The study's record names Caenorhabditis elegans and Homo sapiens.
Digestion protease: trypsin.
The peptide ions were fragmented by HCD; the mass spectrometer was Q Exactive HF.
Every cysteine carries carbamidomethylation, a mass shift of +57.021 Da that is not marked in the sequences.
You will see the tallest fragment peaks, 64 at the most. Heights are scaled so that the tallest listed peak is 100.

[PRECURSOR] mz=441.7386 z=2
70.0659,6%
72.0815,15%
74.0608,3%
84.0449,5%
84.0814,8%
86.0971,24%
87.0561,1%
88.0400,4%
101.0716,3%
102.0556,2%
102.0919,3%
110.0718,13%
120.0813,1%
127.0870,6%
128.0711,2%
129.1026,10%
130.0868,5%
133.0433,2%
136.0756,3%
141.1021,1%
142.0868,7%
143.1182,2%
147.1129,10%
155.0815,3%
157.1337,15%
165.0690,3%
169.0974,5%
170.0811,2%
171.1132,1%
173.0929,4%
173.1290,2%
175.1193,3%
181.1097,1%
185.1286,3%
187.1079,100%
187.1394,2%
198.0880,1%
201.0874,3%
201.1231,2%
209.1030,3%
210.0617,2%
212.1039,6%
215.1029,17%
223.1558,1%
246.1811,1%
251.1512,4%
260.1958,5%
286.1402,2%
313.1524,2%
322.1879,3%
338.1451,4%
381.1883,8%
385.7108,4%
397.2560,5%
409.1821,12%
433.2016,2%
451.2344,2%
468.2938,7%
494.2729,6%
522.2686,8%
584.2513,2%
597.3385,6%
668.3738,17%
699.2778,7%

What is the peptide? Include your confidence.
{"DVAEAHLK": 0.99}

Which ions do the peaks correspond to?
{"72.0815": "imm. V", "84.0449": "imm. E-H2O", "84.0814": "imm. K-NH3", "86.0971": "imm. L/I", "88.0400": "a1", "102.0556": "imm. E", "110.0718": "imm. H", "129.1026": "y1-H2O", "130.0868": "y1-NH3", "143.1182": "internal-VA-CO", "147.1129": "y1", "171.1132": "internal-VA", "173.0929": "internal-AE-CO", "181.1097": "internal-AH-CO", "187.1079": "a2", "201.0874": "internal-AE", "209.1030": "internal-AH", "215.1029": "b2", "223.1558": "internal-HL-CO", "251.1512": "internal-HL", "260.1958": "y2", "286.1402": "b3", "322.1879": "internal-AHL", "338.1451": "internal-EAH", "397.2560": "y3", "409.1821": "internal-AEAH", "468.2938": "y4", "597.3385": "y5", "668.3738": "y6"}